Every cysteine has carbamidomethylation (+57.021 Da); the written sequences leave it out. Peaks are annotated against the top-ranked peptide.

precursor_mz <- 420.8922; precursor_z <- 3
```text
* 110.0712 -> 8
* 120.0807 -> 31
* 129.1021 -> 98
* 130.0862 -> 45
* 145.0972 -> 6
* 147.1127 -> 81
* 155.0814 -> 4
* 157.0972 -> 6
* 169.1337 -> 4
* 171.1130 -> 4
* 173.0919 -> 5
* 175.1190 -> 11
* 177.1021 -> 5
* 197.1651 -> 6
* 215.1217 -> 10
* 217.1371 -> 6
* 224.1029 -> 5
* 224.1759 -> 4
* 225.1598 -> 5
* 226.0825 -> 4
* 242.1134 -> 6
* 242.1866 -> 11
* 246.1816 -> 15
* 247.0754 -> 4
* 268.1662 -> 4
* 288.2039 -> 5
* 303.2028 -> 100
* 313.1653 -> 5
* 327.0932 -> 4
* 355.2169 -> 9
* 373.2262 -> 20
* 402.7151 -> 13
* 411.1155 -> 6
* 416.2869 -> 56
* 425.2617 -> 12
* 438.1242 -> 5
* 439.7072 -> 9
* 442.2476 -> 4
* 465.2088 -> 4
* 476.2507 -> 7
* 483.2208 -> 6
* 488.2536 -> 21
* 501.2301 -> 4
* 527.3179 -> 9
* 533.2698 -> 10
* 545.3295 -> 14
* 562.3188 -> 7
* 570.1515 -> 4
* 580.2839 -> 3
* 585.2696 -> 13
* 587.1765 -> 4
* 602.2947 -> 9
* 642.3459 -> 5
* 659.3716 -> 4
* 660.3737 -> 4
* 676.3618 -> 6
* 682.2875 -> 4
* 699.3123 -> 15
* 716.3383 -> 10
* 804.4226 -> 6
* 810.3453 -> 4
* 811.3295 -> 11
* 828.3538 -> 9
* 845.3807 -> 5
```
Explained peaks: y1 (147.1127) | y2 (246.1816) | y3 (303.2028) | y4 (416.2869) | y5 (545.3295) | y6 (659.3716) | b2 (242.1866) | b3 (373.2262) | b4 (488.2536) | b5 (602.2947) | b6 (716.3383) | b7 (845.3807) | y1-18 (129.1021) | y1-17 (130.0862) | y5-18 (527.3179) | y6-17 (642.3459) | b2-18 (224.1759) | b2-17 (225.1598) | b3-18 (355.2169) | b5-17 (585.2696) | b6-17 (699.3123) | b7-17 (828.3538) | int GV (157.0972) | int LG (171.1130) | int MD (247.0754)
Leading candidate: KLMDNNELGVK
Conf.: 99%
Modified residues: none; Theoretical neutral mass: 1259.6544 Da; Precursor error: +0.3 ppm; Explained intensity: 69%

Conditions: Proteins were subjected to digestion with trypsin. The spectra come from Orbitrap Exploris 480, and fragmentation was by HCD.